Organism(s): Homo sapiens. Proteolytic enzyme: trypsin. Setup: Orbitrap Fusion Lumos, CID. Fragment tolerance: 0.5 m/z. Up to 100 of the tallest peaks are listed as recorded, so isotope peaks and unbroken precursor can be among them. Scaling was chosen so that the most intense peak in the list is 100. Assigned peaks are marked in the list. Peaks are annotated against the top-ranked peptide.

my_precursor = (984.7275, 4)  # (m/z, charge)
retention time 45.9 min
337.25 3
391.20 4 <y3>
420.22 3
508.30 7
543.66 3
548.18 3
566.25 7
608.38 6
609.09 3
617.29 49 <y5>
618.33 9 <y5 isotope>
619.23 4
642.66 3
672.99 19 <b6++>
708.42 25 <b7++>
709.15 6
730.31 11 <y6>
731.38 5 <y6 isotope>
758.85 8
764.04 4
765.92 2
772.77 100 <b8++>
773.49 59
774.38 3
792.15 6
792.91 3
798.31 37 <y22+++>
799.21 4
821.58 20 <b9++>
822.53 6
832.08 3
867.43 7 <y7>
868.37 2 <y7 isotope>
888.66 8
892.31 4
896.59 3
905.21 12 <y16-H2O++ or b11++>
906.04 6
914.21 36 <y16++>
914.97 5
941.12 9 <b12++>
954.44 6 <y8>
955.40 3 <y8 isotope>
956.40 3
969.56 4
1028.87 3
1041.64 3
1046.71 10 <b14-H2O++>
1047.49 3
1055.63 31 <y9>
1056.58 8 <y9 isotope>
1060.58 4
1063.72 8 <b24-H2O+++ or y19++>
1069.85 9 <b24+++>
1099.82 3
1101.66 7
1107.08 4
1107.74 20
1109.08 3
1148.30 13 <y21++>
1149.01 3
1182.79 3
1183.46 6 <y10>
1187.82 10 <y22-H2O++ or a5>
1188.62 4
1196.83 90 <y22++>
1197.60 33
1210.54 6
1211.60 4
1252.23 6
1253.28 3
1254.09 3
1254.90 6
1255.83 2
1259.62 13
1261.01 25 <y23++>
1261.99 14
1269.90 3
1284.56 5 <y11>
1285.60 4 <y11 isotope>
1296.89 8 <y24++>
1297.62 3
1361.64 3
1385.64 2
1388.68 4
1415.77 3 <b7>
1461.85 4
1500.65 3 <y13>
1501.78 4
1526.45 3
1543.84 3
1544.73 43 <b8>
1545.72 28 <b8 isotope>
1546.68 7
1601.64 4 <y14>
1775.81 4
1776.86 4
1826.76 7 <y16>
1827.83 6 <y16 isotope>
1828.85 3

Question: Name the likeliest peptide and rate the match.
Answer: (+304.21)-K(+304.21)C(+45.99)EAEEAEPPAATQPQTSETQTSHLPESER (secure)

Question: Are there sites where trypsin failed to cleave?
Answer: 1, located after K1.

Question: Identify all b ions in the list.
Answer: b6, b7, b8, b9, b12 and b24.